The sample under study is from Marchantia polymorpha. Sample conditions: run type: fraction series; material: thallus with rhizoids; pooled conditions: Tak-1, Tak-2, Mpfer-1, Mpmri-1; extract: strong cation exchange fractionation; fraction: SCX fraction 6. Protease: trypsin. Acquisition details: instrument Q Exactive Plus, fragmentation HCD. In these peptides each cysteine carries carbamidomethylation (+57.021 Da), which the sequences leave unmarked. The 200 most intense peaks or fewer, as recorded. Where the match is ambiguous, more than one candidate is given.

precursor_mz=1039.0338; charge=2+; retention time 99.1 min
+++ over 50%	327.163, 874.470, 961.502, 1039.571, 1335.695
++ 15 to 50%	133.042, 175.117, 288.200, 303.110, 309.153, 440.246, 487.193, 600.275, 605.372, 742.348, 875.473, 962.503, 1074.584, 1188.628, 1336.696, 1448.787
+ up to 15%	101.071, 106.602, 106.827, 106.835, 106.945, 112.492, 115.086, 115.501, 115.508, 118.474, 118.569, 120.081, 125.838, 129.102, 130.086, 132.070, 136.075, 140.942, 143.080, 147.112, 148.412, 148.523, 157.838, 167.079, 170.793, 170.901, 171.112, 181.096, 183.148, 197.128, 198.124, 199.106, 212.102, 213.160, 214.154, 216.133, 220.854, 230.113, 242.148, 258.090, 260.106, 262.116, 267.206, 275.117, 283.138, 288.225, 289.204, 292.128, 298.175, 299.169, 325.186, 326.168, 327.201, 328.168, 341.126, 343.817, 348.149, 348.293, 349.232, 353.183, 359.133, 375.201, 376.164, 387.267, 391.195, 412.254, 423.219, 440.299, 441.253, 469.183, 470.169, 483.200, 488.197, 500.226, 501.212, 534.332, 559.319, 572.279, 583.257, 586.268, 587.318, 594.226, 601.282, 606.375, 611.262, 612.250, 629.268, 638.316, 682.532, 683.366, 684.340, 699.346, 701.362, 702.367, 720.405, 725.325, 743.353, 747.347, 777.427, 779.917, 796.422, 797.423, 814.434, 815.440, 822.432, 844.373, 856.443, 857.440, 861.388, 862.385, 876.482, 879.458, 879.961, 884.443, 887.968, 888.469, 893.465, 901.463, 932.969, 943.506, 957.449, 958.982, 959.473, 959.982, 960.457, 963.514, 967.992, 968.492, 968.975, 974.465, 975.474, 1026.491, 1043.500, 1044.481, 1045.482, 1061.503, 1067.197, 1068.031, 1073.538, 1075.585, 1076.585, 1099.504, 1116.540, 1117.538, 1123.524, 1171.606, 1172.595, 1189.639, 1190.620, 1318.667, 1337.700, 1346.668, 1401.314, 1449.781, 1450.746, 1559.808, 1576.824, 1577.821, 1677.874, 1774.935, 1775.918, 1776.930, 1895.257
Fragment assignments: 175.117 (y1 +R), 288.200 (y2 +I), 387.267 (y3 +V), 534.332 (y4 +F), 605.372 (y5 +A), 720.405 (y6 +D), 777.427 (y7 +G), 874.470 (y8 +P), 961.502 (y9 +S), 1074.584 (y10 +L), 1188.628 (y11 +N), 1335.695 (y12 +F), 1448.787 (y13 +I), 1576.824 (y14 +Q), 1677.874 (y15 +T), 1774.935 (y16 +P), 887.968 (y16²⁺), 967.992 (y17²⁺ +C), 143.080 (b1 +[Carbamyl]-V), 303.110 (b2 +C), 501.212 (b4 +PT), 629.268 (b5 +Q), 742.348 (b6 +I), 1116.540 (b9 +FNL), 857.440 (y8-NH3), 1171.606 (y11-NH3), 1318.667 (y12-NH3), 1559.808 (y14-NH3), 779.917 (y14-H2O²⁺), 879.458 (y16-NH3²⁺), 958.982 (y17-H2O²⁺), 959.473 (y17-NH3²⁺), 483.200 (b4-H2O), 611.262 (b5-H2O), 725.325 (b6-NH3), 1099.504 (b9-NH3), 115.086 (a1), 275.117 (a2), 171.112 (internal PT-CO), 181.096 (internal PT-H2O), 199.106 (internal PT), 212.102 (internal TQ-H2O), 213.160 (internal VI), 214.154 (internal QI-CO), 230.113 (internal TQ), 242.148 (internal QI), 258.090 (internal CP), 262.116 (internal FN), 298.175 (internal LSP), 309.153 (internal PTQ-H2O), 327.163 (internal PTQ), 341.126 (internal CPT-H2O), 359.133 (internal CPT), 375.201 (internal IFN), 440.246 (internal PTQI), 487.193 (internal CPTQ), 587.318 (internal PTQIF), 101.071 (immonium Q), 120.081 (immonium F), 133.042 (immonium C(cam)), 289.204 (y2 M+1), 328.168 (internal PTQ M+1), 441.253 (internal PTQI M+1), 488.197 (internal CPTQ M+1), 606.375 (y5 M+1), 743.353 (b6 M+1), 875.473 (y8 M+1), 876.482 (y8 M+2), 879.961 (y16-NH3²⁺ M+1), 888.469 (y16²⁺ M+1), 959.982 (y17-NH3²⁺ M+1), 962.503 (y9 M+1), 963.514 (y9 M+2), 968.492 (y17²⁺ M+1), 1075.585 (y10 M+1), 1076.585 (y10 M+2), 1117.538 (b9 M+1), 1189.639 (y11 M+1), 1336.696 (y12 M+1), 1337.700 (y12 M+2), 1449.781 (y13 M+1), 1577.821 (y14 M+1)
Rank 1: [Carbamyl]-VCPTQIFNLSPGDAFVIR [75%]; or something else [25%]